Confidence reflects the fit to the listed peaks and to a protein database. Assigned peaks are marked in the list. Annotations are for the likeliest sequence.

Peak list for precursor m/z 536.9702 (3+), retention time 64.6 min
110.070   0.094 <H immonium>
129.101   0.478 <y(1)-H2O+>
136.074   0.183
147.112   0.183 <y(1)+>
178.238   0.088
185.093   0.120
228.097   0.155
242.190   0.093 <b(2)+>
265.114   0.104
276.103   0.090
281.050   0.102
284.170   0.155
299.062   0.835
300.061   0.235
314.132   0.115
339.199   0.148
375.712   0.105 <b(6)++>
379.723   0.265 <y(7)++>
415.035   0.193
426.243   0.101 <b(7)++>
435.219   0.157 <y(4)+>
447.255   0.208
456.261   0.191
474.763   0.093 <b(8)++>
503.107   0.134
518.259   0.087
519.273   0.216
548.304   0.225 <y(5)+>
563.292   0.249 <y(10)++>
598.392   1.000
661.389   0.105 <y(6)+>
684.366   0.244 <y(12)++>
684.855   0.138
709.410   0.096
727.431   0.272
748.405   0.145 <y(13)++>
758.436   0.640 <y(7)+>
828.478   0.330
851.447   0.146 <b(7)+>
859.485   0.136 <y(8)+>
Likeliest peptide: LKIEHETPLLNSSK (very strong)
Modified residues: none | Molecular formula: C71H121N19O23 | Calculated mass: 1607.8883 Da | Matched intensity: 40% | Backbone bonds with an ion: 9 of 13 | Neutral mass: 1607.889 Da

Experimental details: Sample conditions: organism: Saccharomyces cerevisiae. The peptides come from proteins digested with trypsin. Peptides were fragmented with HCD.